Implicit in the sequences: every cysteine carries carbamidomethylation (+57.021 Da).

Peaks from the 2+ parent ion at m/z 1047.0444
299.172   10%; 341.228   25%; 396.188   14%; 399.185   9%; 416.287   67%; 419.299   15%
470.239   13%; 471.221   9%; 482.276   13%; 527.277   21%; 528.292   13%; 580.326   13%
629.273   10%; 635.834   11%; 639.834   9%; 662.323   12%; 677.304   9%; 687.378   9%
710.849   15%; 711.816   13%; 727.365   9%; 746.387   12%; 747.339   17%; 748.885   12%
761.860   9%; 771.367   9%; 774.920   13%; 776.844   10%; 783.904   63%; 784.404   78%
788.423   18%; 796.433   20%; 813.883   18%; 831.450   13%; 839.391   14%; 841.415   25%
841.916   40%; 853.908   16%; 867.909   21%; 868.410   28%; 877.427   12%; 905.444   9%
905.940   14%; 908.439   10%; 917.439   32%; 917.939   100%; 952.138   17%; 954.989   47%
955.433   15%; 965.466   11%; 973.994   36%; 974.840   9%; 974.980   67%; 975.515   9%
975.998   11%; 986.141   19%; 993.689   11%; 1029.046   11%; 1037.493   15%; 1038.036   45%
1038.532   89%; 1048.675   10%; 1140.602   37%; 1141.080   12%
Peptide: AIVGAN(+0.98)AFAHSSGIHQDGVIK
P(correct): 0.99
Next best: n/a
Mods: deamidation on N6; Molecular formula: C92H145N27O29; Precursor error: +2.0 ppm; Precursor neutral mass: 2092.074 Da; Order taken from the database: A1-I2, G4-A5, A7-H10, S11-I14, H15-D17
Peak assignments:
299.172   10% = n/a; 341.228   25% = n/a; 396.188   14% = n/a; 399.185   9% = n/a; 416.287   67% = y4+; 419.299   15% = n/a
470.239   13% = n/a; 471.221   9% = n/a; 482.276   13% = n/a; 527.277   21% = b6+; 528.292   13% = n/a; 580.326   13% = n/a
629.273   10% = n/a; 635.834   11% = n/a; 639.834   9% = n/a; 662.323   12% = n/a; 677.304   9% = n/a; 687.378   9% = n/a
710.849   15% = n/a; 711.816   13% = n/a; 727.365   9% = b8-H2O+; 746.387   12% = n/a; 747.339   17% = n/a; 748.885   12% = n/a
761.860   9% = n/a; 771.367   9% = n/a; 774.920   13% = n/a; 776.844   10% = n/a; 783.904   63% = y15++; 784.404   78% = y15++ 13C
788.423   18% = n/a; 796.433   20% = y7+; 813.883   18% = n/a; 831.450   13% = n/a; 839.391   14% = b17++; 841.415   25% = y16++
841.916   40% = y16++ 13C; 853.908   16% = n/a; 867.909   21% = b18++; 868.410   28% = y17-NH3++; 877.427   12% = n/a; 905.444   9% = y18++
905.940   14% = y18++ 13C; 908.439   10% = b19-H2O++; 917.439   32% = b19++; 917.939   100% = n/a; 952.138   17% = n/a; 954.989   47% = y19++
955.433   15% = n/a; 965.466   11% = b20-NH3++; 973.994   36% = b20++; 974.840   9% = n/a; 974.980   67% = n/a; 975.515   9% = n/a
975.998   11% = n/a; 986.141   19% = n/a; 993.689   11% = n/a; 1029.046   11% = n/a; 1037.493   15% = n/a; 1038.036   45% = prec-H2O++
1038.532   89% = prec-NH3++; 1048.675   10% = n/a; 1140.602   37% = y11+; 1141.080   12% = n/a

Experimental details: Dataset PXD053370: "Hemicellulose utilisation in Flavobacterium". The biological material was derived from Flavobacterium sp. F52. Sample details: strain: DSM2064 (UW101); material: whole cells; medium: minimal A medium with xyloglucan. The digestion used trypsin. The instrument used was Orbitrap Fusion.